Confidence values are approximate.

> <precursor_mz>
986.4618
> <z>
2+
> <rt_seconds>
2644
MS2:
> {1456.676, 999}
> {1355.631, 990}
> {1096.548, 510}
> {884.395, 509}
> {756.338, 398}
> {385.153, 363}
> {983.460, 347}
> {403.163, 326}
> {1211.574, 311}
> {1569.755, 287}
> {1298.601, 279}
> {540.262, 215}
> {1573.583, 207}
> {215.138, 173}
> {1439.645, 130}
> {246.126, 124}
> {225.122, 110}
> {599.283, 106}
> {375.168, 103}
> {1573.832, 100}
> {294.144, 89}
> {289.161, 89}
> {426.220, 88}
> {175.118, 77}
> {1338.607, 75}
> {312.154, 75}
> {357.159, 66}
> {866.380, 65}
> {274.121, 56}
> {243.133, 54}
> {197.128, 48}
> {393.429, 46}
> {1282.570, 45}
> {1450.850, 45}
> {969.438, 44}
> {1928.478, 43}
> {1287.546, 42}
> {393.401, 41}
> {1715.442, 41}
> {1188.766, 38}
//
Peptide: ELC[Carbamidomethyl]LTGSDLVQSENHNR
Probability correct: 99%
PTMs: carbamidomethylation on C3
Formula: C79H130N26O31S
Monoisotopic mass: 1970.9116 Da
Precursor mass error: -1.3 ppm
Cleavages seen: 14 of 16
Taxon: Schistosoma mansoni
Order not fixed by the main ion series: E1-L2, S12-E13
Ions assigned:
175.12	y1
215.14	a2
225.12	b2-18
243.13	b2
246.13	int(LC[Carbamidomethyl]-28)
274.12	int(LC[Carbamidomethyl])
289.16	y2
375.17	a3
385.15	b3-18
403.16	b3
426.22	y3
540.26	y4
599.28	b5-18
756.34	y6
866.38	y7-18
884.40	y7
983.46	y8
1096.55	y9
1211.57	y10
1298.60	y11
1338.61	y12-17
1355.63	y12
1439.65	y13-17
1456.68	y13
1569.76	y14

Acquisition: Species sampled: Schistosoma mansoni. Experimental condition: material: esophageal fragment of adult worm; time: adult, 45 days after mouse infection. enzyme=trypsin. What were the spectra measured on? Q Exactive HF.